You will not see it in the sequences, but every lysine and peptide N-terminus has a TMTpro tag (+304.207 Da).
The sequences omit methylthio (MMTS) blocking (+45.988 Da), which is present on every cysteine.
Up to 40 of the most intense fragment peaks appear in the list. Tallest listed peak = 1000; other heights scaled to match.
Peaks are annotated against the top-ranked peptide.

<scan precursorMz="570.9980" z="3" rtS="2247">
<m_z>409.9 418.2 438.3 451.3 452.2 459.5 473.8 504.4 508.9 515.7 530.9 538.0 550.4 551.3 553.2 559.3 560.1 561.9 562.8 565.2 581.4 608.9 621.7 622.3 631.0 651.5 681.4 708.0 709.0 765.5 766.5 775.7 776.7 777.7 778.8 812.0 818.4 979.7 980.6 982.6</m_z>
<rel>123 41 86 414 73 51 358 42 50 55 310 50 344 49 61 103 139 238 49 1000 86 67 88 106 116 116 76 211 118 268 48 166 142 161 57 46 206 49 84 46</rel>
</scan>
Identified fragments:
y1 +K: 451.3
y2 +V: 550.4
y3 +T: 651.5
y4 +N: 765.5
b2 +FT: 553.2
b3 +Q: 681.4
b4 +H: 818.4
b4++: 409.9
b5++ +Q: 473.8
b6++ +N: 530.9
b7++ +T: 581.4
b8++ +V: 631.0
y5-H2O++: 438.3
precursor-H2O+++: 565.2
y2 13C: 551.3
y4 13C: 766.5
Top candidate: FTQHQNTVK
Confidence: almost certain, 99%
Alternatives: nothing close
Modified residues: only the fixed ones | Monoisotopic mass: 1709.9710 Da | Cleavages seen: 7 of 8 | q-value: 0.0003 | Order not shown by the fragments: F1-T2

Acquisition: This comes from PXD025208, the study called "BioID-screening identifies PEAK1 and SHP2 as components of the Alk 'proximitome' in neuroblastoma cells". Species: Homo sapiens. Sample conditions: strain: neuroblastoma cell line expressing inducible ALK-BirA*; material: cells; extract: streptavidin pull-down of biotinylated proteins. The protease here was trypsin. MS2 spectra: CID, acquired on Orbitrap Fusion Lumos. The fragment scans are low resolution (about ±0.5 m/z).